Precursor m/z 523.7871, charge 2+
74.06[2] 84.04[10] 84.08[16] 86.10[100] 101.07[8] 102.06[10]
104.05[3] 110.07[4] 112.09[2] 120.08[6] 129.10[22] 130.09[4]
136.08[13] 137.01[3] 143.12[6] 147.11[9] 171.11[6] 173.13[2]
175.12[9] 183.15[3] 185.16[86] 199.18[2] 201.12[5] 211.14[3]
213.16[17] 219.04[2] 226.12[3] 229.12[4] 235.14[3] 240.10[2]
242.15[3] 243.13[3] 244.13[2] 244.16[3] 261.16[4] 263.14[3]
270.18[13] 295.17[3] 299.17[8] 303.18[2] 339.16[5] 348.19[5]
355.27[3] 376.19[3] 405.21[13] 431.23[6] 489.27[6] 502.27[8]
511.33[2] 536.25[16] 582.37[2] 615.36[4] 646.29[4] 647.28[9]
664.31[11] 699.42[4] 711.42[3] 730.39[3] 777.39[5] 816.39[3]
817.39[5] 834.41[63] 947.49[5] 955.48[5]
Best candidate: VIGLQMGSNK (99%)
Mods: none; Error: +0.6 ppm; Intensity explained: 75%; Backbone bonds with an ion: 9 of 9; Cleavage: one end was not made by the enzyme; Order not shown by the fragments: none
Peak identities:
74.06[2][unknown] 84.04[10][imm Q-17] 84.08[16][imm K-17] 86.10[100][imm L/I] 101.07[8][imm Q] 102.06[10][unknown]
104.05[3][imm M] 110.07[4][unknown] 112.09[2][unknown] 120.08[6][unknown] 129.10[22][y1-18] 130.09[4][y1-17]
136.08[13][unknown] 137.01[3][unknown] 143.12[6][internal IG-28] 147.11[9][y1] 171.11[6][internal IG] 173.13[2][unknown]
175.12[9][unknown] 183.15[3][unknown] 185.16[86][a2] 199.18[2][unknown] 201.12[5][unknown] 211.14[3][unknown]
213.16[17][b2] 219.04[2][unknown] 226.12[3][unknown] 229.12[4][unknown] 235.14[3][unknown] 240.10[2][unknown]
242.15[3][internal LQ] 243.13[3][unknown] 244.13[2][y2-17] 244.16[3][unknown] 261.16[4][y2] 263.14[3][unknown]
270.18[13][b3] 295.17[3][unknown] 299.17[8][internal GLQ] 303.18[2][unknown] 339.16[5][unknown] 348.19[5][y3]
355.27[3][unknown] 376.19[3][unknown] 405.21[13][y4] 431.23[6][unknown] 489.27[6][unknown] 502.27[8][unknown]
511.33[2][unknown] 536.25[16][y5] 582.37[2][unknown] 615.36[4][unknown] 646.29[4][y6-18] 647.28[9][y6-17]
664.31[11][y6] 699.42[4][unknown] 711.42[3][unknown] 730.39[3][unknown] 777.39[5][y7] 816.39[3][y8-18]
817.39[5][y8-17] 834.41[63][y8] 947.49[5][y9] 955.48[5][unknown]

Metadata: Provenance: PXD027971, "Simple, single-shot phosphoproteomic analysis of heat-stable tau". Organisms in this study: Macaca mulatta and Rattus norvegicus. Experimental condition: material: dorsolateral prefrontal cortex; time: 25.3 years of age; age group: aged; extract: heat-stable fraction, total lysate (unenriched). Proteins were cut into peptides with trypsin. The instrument in this experiment was Q Exactive.